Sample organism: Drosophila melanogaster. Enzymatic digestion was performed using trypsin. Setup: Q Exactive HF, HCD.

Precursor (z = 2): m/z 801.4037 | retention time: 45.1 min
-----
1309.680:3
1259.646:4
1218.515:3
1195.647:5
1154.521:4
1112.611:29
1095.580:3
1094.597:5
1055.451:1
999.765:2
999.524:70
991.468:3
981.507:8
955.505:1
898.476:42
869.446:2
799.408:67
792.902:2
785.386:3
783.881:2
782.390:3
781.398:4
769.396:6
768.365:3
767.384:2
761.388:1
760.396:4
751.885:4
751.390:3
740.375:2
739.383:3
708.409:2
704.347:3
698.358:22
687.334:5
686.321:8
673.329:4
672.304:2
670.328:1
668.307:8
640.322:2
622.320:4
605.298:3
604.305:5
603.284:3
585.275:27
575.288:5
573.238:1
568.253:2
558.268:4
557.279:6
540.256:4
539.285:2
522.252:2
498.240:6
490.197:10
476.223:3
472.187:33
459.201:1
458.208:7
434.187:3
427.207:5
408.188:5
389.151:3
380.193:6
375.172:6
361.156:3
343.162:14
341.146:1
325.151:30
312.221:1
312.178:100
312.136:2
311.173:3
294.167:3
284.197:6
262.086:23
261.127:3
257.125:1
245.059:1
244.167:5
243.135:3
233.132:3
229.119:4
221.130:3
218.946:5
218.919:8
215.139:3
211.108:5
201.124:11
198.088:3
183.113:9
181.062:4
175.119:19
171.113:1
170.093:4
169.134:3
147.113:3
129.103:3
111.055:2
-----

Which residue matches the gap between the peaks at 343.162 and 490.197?
Difference 147.035, in line with methionine (M) with oxidation (residue mass 147.035).

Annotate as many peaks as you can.
m/z 175.119: y1
m/z 312.178: y2
m/z 427.207: y3
m/z 498.240: y4
m/z 585.275: y5
m/z 698.358: y6
m/z 799.408: y7
m/z 898.476: y8
m/z 999.524: y9
m/z 1112.611: y10
m/z 1259.646: y11
m/z 229.119: b2
m/z 343.162: b3
m/z 490.197: b4
m/z 603.284: b5
m/z 294.167: y2-H2O
m/z 568.253: y5-NH3
m/z 781.398: y7-H2O
m/z 981.507: y9-H2O
m/z 1094.597: y10-H2O
m/z 1095.580: y10-NH3
m/z 1195.647: y11-CH4SO
m/z 1309.680: y12-CH4SO
m/z 211.108: b2-H2O
m/z 325.151: b3-H2O
m/z 472.187: b4-H2O
m/z 539.285: b5-CH4SO
m/z 686.321: b6-H2O
m/z 785.386: b7-H2O
m/z 201.124: a2
m/z 575.288: a5
m/z 215.139: internal LT
m/z 233.132: internal M[Oxidation]L-CO
m/z 261.127: internal M[Oxidation]L
m/z 262.086: internal NM[Oxidation]
m/z 361.156: internal VNM[Oxidation]
m/z 375.172: internal NM[Oxidation]L

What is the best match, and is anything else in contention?
EVNM[Oxidation]LTVTLSADHR (99%)

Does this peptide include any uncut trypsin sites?
Zero.

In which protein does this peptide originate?
dihydrolipoyllysine-residue acetyltransferase (Dlat, Q9VM14), residues 473 to 486; it is shared, with other genes numbering 1.

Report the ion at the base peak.
The identity of the m/z 312.178 peak is y2: the last 2 residues (HR), charge 1+.